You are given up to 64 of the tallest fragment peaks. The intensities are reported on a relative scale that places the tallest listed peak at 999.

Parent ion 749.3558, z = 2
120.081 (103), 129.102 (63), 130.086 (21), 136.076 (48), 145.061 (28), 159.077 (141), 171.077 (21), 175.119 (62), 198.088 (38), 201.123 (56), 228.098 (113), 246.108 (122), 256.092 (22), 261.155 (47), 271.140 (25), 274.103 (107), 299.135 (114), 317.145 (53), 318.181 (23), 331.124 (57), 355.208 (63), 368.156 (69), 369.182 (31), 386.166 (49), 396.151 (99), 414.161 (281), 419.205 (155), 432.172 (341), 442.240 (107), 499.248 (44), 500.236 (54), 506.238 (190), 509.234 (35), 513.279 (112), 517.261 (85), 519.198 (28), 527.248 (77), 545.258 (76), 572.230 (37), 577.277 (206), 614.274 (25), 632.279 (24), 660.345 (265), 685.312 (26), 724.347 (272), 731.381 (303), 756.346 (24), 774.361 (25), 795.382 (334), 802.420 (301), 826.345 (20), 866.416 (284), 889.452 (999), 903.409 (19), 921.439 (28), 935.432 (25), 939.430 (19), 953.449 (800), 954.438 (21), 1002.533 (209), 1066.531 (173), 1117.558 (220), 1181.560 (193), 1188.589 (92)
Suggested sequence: TGSADISAAFASPM[+15.9949]R (99%)
Mass error: +2.7 ppm
Bonds covered: 12 of 14
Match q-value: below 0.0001
Precursor neutral mass: 1496.697 Da
Order taken from the database: T1-G2, P13-M14
Peak identities:
- 120.08: immonium F
- 145.06: int. GS
- 159.08: b2+
- 175.12: y1+
- 201.12: int. IS
- 228.10: b3-H2O+
- 246.11: b3+
- 256.09: int. SAD-H2O
- 274.10: int. SAD
- 299.14: b4-H2O+
- 317.15: b4+
- 331.12: int. GSAD
- 355.21: y3-CH4SO+
- 414.16: b5-H2O+
- 419.21: y3+
- 432.17: b5+
- 442.24: y4-CH4SO+
- 506.24: y4+
- 513.28: y5-CH4SO+
- 517.26: a6+
- 527.25: b6-H2O+
- 545.26: b6+
- 577.28: y5+
- 614.27: b7-H2O+
- 660.35: y6-CH4SO+
- 685.31: b8-H2O+
- 724.35: y6+
- 731.38: y7-CH4SO+
- 756.35: b9-H2O+
- 774.36: b9+
- 795.38: y7+
- 802.42: y8-CH4SO+
- 866.42: y8+
- 889.45: y9-CH4SO+
- 903.41: b10-H2O+
- 921.44: b10+
- 935.43: y9-H2O+
- 953.45: y9+
- 1002.53: y10-CH4SO+
- 1066.53: y10+
- 1117.56: y11-CH4SO+
- 1181.56: y11+

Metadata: Sample origin: Sordaria macrospora. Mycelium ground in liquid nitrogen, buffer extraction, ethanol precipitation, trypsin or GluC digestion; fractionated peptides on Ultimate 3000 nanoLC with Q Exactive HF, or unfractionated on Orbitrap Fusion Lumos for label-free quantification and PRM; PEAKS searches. Conditions of this sample: strain: R19027 (wild type); genotype: wild type; genome: PRJNA391581; material: mycelium; time: 7 days; medium: BMM liquid medium; method: trypsin digestion, pH 8. Proteolysis was carried out with trypsin.